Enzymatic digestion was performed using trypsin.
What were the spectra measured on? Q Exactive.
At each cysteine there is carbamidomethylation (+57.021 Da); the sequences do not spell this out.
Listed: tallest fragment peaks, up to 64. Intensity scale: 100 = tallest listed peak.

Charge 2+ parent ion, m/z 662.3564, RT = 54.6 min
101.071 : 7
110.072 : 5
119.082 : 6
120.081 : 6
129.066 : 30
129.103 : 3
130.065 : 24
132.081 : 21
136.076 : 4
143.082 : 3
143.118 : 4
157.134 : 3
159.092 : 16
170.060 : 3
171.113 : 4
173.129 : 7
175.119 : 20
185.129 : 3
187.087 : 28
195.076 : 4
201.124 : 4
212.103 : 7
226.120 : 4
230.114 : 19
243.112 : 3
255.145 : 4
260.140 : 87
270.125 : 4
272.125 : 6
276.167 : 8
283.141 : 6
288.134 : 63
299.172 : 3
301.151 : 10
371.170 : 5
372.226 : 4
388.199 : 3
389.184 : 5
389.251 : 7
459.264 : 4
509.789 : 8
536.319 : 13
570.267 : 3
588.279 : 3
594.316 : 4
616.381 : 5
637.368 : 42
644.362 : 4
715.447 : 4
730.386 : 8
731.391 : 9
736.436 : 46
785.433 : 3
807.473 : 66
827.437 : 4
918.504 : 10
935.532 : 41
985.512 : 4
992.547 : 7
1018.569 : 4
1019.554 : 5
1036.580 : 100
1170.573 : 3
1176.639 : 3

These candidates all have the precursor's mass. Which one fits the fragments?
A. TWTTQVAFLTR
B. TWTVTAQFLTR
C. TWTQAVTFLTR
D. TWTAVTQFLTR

(C)
The number of matched b and y ions is 8 for A, 8 for B, 12 for C and 8 for D.

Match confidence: 0.99
Peak assignments:
101.071,immonium Q
120.081,immonium F
143.118,int(AV-CO)
159.092,immonium W
171.113,int(AV)
173.129,int(VT-CO)
175.119,y(1)
201.124,int(VT)
212.103,int(TQ-H2O)
230.114,int(TQ)
260.140,a(2)
270.125,b(2)-H2O
276.167,y(2)
283.141,int(TQA-H2O)
288.134,b(2)
299.172,int(QAV)
301.151,int(TQA)
371.170,b(3)-H2O
372.226,y(3)-NH3
389.184,b(3)
389.251,y(3)
459.264,y(8)-H2O(2+)
509.789,y(9)-H2O(2+)
536.319,y(4)
570.267,b(5)-H2O
588.279,b(5)
637.368,y(5)
736.436,y(6)
807.473,y(7)
918.504,y(8)-NH3
935.532,y(8)
1018.569,y(9)-H2O
1019.554,y(9)-NH3
1036.580,y(9)